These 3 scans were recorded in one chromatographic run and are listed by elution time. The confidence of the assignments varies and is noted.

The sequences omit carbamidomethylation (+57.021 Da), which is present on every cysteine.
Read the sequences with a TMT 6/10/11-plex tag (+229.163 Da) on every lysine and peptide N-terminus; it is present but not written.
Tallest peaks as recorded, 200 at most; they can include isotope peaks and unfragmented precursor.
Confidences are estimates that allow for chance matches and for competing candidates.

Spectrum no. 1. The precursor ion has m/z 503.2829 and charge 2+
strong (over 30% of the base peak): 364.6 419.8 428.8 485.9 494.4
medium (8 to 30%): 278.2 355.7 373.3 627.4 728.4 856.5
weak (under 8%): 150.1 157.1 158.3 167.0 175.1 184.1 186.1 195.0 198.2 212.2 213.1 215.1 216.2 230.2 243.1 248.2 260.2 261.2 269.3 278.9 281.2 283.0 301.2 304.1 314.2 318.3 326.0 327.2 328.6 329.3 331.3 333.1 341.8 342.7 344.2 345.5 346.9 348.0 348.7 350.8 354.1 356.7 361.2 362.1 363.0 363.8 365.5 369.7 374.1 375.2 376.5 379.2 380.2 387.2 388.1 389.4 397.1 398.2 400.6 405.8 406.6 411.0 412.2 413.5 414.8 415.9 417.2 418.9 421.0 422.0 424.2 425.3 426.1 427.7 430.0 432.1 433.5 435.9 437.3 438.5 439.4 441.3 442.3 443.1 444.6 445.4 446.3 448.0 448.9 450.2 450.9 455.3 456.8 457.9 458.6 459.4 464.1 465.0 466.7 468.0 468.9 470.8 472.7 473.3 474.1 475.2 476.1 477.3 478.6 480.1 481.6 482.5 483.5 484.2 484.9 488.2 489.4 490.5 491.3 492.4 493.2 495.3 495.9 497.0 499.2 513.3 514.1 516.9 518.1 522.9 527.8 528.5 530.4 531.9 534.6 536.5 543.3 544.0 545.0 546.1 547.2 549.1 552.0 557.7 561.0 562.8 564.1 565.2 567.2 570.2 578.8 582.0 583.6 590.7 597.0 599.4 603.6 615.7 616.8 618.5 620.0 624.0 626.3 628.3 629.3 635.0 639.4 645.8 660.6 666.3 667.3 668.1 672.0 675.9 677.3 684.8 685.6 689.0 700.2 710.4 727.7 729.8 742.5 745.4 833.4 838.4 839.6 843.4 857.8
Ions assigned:
150.1 y1
278.2 y2
379.2 y3
493.2 y4
329.3 b1
442.3 b2
513.3 b3
627.4 b4
728.4 b5
856.5 b6
260.2 y2-H2O
494.4 prec-H2O^2+
380.2 y3 iso1
628.3 b4 iso1
Possible identities: {"VLANTQM": "99%"}

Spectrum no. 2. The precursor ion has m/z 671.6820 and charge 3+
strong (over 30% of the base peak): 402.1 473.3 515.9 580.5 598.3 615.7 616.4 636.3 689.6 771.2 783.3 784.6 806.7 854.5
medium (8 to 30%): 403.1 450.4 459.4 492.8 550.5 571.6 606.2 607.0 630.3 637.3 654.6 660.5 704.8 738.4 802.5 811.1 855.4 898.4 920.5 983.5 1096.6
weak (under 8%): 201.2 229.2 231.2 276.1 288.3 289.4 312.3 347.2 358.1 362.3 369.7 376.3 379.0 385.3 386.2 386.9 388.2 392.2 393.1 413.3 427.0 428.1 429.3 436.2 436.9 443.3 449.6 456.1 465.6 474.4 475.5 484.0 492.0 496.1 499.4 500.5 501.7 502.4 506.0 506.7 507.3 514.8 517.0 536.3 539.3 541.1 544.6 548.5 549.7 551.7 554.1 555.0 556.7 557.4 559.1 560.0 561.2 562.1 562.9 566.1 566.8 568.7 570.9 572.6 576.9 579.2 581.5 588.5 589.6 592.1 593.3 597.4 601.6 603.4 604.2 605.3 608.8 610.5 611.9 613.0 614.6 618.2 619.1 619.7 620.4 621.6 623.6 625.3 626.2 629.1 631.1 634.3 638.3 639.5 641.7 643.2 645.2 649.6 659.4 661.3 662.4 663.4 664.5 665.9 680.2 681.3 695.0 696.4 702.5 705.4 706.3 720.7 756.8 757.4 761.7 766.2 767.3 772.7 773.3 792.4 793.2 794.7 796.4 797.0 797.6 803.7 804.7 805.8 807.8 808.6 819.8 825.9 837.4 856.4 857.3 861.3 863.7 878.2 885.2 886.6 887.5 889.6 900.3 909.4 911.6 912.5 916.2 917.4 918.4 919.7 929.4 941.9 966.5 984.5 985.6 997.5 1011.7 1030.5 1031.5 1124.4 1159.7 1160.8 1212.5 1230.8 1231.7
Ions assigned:
288.3 y2
402.1 y3
473.3 y4
636.3 y5
783.3 y6
854.5 y7
983.5 y8
1096.6 y9
704.8 y12^2+
802.5 b5
917.4 b6
459.4 b6^2+
1030.5 b7
515.9 b7^2+
580.5 b8^2+
615.7 b9^2+
689.6 b10^2+
771.2 b11^2+
806.7 b12^2+
606.2 b3 or y10^2+
403.1 y3 iso1
474.4 y4 iso1
637.3 y5 iso1
803.7 b5 iso1
855.4 y7 iso1
918.4 b6 iso1
984.5 y8 iso1
1031.5 b7 iso1
Possible identities: {"DW(+3.99)APVDLEAFYANLR": "85%"}

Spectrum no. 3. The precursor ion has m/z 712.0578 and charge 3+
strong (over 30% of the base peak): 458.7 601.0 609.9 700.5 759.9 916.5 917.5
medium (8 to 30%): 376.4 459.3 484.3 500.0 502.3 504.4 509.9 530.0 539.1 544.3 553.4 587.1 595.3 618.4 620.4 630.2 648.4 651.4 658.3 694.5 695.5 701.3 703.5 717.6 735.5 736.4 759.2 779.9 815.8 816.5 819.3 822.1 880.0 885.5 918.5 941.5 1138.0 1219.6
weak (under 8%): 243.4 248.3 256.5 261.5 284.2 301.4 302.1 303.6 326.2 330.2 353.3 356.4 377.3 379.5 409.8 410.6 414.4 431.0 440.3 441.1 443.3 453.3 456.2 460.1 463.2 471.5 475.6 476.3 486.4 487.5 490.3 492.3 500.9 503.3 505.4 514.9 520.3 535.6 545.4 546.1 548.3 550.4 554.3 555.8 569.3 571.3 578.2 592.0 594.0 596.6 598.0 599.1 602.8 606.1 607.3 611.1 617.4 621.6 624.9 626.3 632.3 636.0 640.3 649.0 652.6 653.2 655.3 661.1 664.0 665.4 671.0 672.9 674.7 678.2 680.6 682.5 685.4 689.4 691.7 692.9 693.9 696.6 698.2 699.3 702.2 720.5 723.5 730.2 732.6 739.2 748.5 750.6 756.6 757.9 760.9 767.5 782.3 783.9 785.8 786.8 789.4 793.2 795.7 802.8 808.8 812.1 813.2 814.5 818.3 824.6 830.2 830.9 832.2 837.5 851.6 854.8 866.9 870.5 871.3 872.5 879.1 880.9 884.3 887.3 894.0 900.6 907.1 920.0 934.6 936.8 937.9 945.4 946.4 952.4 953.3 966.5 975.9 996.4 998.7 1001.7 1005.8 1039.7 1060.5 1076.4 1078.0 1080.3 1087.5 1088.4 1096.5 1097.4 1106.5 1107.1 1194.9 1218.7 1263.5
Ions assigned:
492.3 y4
819.3 y7
916.5 y8
458.7 y8^2+
700.5 y13^2+
648.4 b4
735.5 b5
553.4 b9^2+
1218.7 b10
609.9 b10^2+
658.3 b11^2+
822.1 b14^2+
544.3 b9-H2O^2+
601.0 b10-H2O^2+
620.4 a4
736.4 b5 iso1
Possible identities: {"AFSLSPGESLPPMVLFGR": "80%"}

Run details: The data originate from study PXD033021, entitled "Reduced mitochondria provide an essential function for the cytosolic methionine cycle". The sample was sourced from Paratrimastix pyriformis. Recorded for this sample: material: cells; tmt channels: differential centrifugation subcellular fractions (LOPIT). Proteolysis: trypsin. The fragmentation method was CID, and the measurements were made on Orbitrap Fusion. Expect fragment mass errors of up to 0.5 m/z.